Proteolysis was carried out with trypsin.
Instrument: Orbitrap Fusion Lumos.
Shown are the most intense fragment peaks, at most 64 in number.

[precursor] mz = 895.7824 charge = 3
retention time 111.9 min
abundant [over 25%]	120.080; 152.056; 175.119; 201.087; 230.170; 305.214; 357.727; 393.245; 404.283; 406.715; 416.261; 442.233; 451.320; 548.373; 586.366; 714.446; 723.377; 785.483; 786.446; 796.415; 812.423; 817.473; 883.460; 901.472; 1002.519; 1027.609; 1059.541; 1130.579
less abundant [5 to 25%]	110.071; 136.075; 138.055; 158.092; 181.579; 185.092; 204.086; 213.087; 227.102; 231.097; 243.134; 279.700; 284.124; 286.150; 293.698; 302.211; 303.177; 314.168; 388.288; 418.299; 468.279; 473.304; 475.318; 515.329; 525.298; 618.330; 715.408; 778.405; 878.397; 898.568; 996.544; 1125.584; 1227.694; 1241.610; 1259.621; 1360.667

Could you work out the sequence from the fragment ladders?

Taking the precursor at m/z 895.7824 with its charge of 3+, we get a neutral mass of 2684.325 Da.

y ions, from the C-terminus, starting at water plus a proton (19.018):
y1 175.119: +156.101 = R
y2 303.177: +128.058 = Q
y3 416.261: +113.084 = L/I
y4 515.329: +99.068 = V
y5 586.366: +71.037 = A
y6 715.408: +129.042 = E
y7 786.446: +71.038 = A
y8 901.472: +115.026 = D
y9 1002.519: +101.047 = T
y10 1059.541: +57.022 = G
y11 1130.579: +71.038 = A
y12 1259.621: +129.042 = E
y13 1360.667: +101.046 = T
Subtracting the last y ion from MH+: 1324.67 = a stretch of undetermined residues

For the b series, read from the N-terminus and start from a proton (1.007):
b1 404.283: +403.276 = V with the terminal +304.21
b? 812.423: +408.140 = a stretch of undetermined residues
b? 883.460: +71.037 = A
b? 996.544: +113.084 = L/I
b? 1125.584: +129.040 = E

Joining the ladders at b 1125.584 and y 1360.667: 200.09 = possibly A + E

Result: [TMTpro]-V<gap 408.140>ALE<gap 200.09>TEAGTDAEAVLQR, incomplete where a mass is shown. Any L could be I.

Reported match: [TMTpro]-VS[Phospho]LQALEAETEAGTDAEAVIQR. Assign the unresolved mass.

408.140 = S[Phospho]LQ (calculated 408.141)
200.09 = AE (calculated 200.080)
Calculated mass 2684.323 Da; observed 2684.325 Da.

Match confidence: 99%
Annotation:
1059.541	y10
1130.579	y11
175.119	y1
883.460	b5
785.483	b5-H3PO4
442.233	y8-H2O++
305.214	intact tag
786.446	y7
416.261	y3
714.446	b4-H3PO4
812.423	b4
901.472	y8
404.283	b1
586.366	y5
1002.519	y9
1027.609	b7-H3PO4
201.087	int EA
314.168	int ALE
243.134	int LE
1360.667	y13
1259.621	y12
898.568	b6-H3PO4
1125.584	b7
213.087	int ET-H2O
515.329	y4
996.544	b6
715.408	y6
231.097	int ET
1227.694	b9-H3PO4
473.304	b2-H3PO4
1241.610	y12-H2O
303.177	y2
286.150	y2-NH3
158.092	y1-NH3